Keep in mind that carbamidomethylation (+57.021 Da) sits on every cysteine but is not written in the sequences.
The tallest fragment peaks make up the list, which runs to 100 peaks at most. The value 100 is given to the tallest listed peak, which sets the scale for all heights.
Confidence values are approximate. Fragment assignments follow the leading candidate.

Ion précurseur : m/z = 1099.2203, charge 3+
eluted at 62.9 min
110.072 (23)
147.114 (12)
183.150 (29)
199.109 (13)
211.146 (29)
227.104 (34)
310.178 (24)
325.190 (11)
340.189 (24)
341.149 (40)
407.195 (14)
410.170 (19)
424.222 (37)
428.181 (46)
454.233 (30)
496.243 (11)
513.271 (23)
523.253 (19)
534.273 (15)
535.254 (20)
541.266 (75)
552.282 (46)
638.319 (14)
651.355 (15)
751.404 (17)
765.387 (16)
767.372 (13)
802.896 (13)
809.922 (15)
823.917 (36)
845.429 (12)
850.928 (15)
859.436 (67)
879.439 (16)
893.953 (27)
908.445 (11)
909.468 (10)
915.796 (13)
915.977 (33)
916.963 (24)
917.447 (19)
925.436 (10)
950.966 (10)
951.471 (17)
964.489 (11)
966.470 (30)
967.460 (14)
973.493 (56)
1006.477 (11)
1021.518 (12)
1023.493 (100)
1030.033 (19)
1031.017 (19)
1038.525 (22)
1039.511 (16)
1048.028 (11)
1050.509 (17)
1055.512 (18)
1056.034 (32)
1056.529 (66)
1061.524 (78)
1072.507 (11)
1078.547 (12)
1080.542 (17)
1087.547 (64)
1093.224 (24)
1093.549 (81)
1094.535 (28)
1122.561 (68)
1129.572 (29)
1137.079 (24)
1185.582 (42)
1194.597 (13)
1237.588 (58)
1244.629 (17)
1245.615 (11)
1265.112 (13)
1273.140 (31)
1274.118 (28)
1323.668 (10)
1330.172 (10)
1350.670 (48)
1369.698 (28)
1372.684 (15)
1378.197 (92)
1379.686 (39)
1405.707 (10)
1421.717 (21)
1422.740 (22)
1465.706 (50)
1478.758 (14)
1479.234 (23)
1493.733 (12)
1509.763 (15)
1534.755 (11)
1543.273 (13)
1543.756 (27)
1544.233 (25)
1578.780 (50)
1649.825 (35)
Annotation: 110.072 [Imm-H], 147.114 [y1], 183.150 [a2], 199.109 [PE-CO internal], 211.146 [b2], 227.104 [PE internal], 310.178 [y2], 325.190 [PLN internal], 340.189 [b3], 341.149 [PEN internal], 407.195 [y3-NH3], 424.222 [y3], 428.181 [PENS internal], 454.233 [b4], 513.271 [a5], 523.253 [b5-H2O], 534.273 [y4-H2O], 535.254 [y4-NH3], 541.266 [b5], 552.282 [y4], 638.319 [b6], 651.355 [y5], 751.404 [b7], 765.387 [y6], 823.917 [b15++], 850.928 [b16-NH3++], 859.436 [b16++], 879.439 [y7], 893.953 [y16++], 909.468 [b9], 915.977 [b17++], 950.966 [y17++], 951.471 [y17++ M+1], 964.489 [b18-H2O++], 966.470 [y8], 973.493 [b18++], 1021.518 [b19-NH3++], 1023.493 [y9], 1030.033 [b19++], 1038.525 [b10], 1056.034 [y19++], 1056.529 [y19++ M+1], 1061.524 [y29+++], 1078.547 [b20-H2O++], 1087.547 [b20++], 1093.224 [parent-H2O+++], 1093.549 [parent-NH3+++], 1122.561 [y10], 1129.572 [y20++], 1137.079 [b21++], 1185.582 [b11], 1237.588 [y11], 1273.140 [y23++], 1350.670 [y12], 1372.684 [b26++], 1378.197 [y25++], 1421.717 [y26++], 1465.706 [y13], 1493.733 [b28++], 1509.763 [b14], 1534.755 [y28-NH3++], 1578.780 [y14], 1649.825 [y15]
Suggested sequence: IPENSPLGTEFPLNHALDLDVGSNNVQNYK (probable, 85%); or PIENSPLGTEFPLNHALDLDVGSNNVQNYK (unlikely, 15%)
Mods: none; Theoretical neutral mass: 3294.6157 Da; Intensity explained: 77%; Cleavages seen: 27 of 29; Taxon: Homo sapiens; Observed mass: 3294.639 Da

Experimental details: Species sampled: Homo sapiens. The proteins had been digested by trypsin. Precursors were fragmented using HCD.